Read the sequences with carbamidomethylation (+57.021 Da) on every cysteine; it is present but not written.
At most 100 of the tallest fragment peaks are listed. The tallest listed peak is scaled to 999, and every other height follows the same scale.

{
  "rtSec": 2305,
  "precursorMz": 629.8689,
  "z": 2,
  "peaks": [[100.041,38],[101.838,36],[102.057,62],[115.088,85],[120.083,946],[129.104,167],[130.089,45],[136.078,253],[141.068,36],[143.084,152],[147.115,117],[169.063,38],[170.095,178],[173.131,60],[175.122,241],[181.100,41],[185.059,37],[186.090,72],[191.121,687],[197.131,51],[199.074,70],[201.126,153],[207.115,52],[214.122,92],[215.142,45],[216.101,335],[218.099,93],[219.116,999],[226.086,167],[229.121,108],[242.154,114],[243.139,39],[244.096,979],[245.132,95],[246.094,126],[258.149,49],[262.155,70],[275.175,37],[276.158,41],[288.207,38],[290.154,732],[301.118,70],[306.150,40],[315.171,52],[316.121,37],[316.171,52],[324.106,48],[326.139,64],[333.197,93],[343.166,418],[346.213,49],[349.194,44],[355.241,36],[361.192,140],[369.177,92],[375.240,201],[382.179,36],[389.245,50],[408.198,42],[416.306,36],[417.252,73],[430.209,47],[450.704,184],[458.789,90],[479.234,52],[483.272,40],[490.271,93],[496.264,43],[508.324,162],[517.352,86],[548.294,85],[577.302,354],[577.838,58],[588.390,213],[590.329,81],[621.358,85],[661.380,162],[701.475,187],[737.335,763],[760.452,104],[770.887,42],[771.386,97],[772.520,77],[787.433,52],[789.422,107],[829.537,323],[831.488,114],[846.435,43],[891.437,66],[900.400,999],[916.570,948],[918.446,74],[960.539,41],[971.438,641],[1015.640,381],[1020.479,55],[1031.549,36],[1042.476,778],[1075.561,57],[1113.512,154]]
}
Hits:
#1 NEVSGAIATLKR, probability 0.99
Modifications: none | Calculated monoisotopic mass: 1257.7041 Da | Precursor error: +15.2 ppm | Explained intensity: 29% | Bond coverage: 9 of 11 | From protein: Serine--tRNA ligase (serS, A0AAW8RA39) | Protein positions: 53-64 | Taxon: Carnobacterium divergens | Measured neutral mass: 1257.723 Da | Order taken from the database: N1-E2, L10-K11
Fragment assignments: b2 at 244.096, y9 at 916.570, b3 at 343.166, y10 at 1015.640, a2 at 216.101, y8 at 829.537, y1 at 175.122, y5 at 588.390, y6 at 701.475, b2-H2O at 226.086, y10++ at 508.324, internal-GAI at 242.154, y9++ at 458.789, y4 at 517.352, parent-NH3++ at 621.358, y7 at 772.520, b3-NH3 at 326.139, imm E at 102.057, a3 at 315.171, y3 at 416.306
Likely also present: FAAAYCSDLSR [z=2] - b2 at 219.116, y2 at 262.155, b3 at 290.154, b4 at 361.192, y3 at 375.240, y4 at 490.271, y5 at 577.302, y6 at 737.335, y7 at 900.400, y8 at 971.438, y9 at 1042.476, y10 at 1113.512

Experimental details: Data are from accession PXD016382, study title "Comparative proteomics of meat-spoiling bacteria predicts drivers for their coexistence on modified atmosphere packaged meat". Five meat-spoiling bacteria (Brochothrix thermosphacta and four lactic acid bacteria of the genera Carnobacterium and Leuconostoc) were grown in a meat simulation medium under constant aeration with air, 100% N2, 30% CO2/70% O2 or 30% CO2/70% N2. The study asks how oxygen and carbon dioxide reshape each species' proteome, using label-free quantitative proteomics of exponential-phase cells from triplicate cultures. Experimental condition: material: bacterial cells; medium: meat simulation medium; time: exponential growth phase. The proteins underwent trypsin digestion. Fragmentation by HCD; spectra measured on Q Exactive HF-X.